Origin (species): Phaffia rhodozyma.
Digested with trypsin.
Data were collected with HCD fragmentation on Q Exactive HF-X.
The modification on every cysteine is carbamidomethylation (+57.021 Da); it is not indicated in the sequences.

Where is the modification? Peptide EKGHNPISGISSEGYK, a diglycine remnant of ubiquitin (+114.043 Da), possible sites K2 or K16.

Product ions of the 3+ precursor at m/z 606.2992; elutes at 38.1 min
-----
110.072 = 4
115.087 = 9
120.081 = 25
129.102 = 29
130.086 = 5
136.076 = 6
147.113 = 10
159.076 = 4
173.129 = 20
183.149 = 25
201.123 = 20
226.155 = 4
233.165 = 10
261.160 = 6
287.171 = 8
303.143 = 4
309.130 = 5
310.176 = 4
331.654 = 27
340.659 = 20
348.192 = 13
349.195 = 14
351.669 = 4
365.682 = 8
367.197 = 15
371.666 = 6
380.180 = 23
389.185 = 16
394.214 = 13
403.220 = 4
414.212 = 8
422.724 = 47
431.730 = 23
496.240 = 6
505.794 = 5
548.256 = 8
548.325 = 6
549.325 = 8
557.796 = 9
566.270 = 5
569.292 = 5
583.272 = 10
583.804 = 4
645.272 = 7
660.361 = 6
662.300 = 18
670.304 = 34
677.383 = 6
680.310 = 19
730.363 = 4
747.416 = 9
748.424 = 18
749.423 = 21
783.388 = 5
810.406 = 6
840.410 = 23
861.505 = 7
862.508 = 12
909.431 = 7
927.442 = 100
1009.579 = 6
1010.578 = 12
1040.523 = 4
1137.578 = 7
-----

Take y6 at 670.304, y8 at 840.410 and y9 at 927.442: this evidence fits K2 and not K16. It is on K2, making the peptide EK(+114.04)GHNPISGISSEGYK.

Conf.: very high
Ion assignments:
- 927.442: y9
- 670.304: y6
- 129.102: y1-H2O
- 331.654: b5-H2O 2+
- 380.180: b6-H2O 2+
- 840.410: y8
- 201.123: internal IS
- 173.129: internal IS-CO
- 340.659: b5 2+
- 680.310: b5
- 662.300: b5-H2O
- 389.185: b6 2+
- 367.197: y3
- 147.113: y1
- 583.272: y5
- 548.256: b4-H2O
- 1137.578: y11
- 909.431: y9-H2O
- 136.076: Y immonium
- 496.240: y4
- 569.292: y11 2+
- 130.086: y1-NH3
- 783.388: y7
- 566.270: b4
- 309.130: internal GHN
- 1040.523: y10
- 110.072: H immonium
- 310.176: y2